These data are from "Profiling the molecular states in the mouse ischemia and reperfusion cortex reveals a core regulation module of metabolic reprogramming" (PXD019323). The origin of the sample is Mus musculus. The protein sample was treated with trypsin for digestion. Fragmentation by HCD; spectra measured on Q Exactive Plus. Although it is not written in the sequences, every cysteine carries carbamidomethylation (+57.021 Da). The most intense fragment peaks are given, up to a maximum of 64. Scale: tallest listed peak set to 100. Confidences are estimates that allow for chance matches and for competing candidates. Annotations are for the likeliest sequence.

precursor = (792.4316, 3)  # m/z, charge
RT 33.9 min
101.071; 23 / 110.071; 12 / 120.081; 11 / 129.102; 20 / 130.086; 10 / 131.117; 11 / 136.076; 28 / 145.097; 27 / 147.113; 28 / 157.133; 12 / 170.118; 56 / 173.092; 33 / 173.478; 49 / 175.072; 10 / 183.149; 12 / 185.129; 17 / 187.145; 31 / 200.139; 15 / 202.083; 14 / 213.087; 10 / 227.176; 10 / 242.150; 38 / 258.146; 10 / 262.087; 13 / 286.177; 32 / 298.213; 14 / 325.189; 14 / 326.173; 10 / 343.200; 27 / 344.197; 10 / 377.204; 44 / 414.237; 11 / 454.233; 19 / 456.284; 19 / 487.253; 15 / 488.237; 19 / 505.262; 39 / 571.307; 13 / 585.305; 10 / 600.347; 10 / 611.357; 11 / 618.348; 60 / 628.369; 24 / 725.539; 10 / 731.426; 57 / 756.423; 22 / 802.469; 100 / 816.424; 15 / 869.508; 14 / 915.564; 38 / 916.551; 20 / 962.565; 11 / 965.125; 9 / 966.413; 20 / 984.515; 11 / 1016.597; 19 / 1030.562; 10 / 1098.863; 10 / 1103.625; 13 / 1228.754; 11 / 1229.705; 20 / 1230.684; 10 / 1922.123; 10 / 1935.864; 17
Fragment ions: 101.071 = imm. Q, 129.102 = y1-H2O+, 130.086 = y1-NH3+, 145.097 = a2+, 147.113 = y1+, 157.133 = int. AI-CO, 173.092 = b2+, 175.072 = int. SS, 185.129 = int. AI, 202.083 = int. SN, 227.176 = int. IL, 242.150 = int. IQ, 258.146 = y2-H2O+, 286.177 = b3+, 298.213 = int. IAI, 343.200 = int. QK[+86.0368], 377.204 = y3+, 414.237 = b4+, 456.284 = int. IQK[+86.0368], 487.253 = y4-H2O+, 488.237 = y4-NH3+, 505.262 = y4+, 571.307 = int. K[+86.0368]QLD, 618.348 = y5+, 628.369 = b5+, 731.426 = y6+, 756.423 = b6+, 802.469 = y7+, 869.508 = b7+, 915.564 = y8+, 1016.597 = y9+, 1103.625 = y10+
Top hit: TAIQK[+86.0368]QLDSSNSTIAILQTEK (fairly high, 90%)
PTMs: hydroxyisobutyrylation on K5 | Mass error: +5.8 ppm | Backbone bonds with an ion: 15 of 20 | Measured neutral mass: 2374.273 Da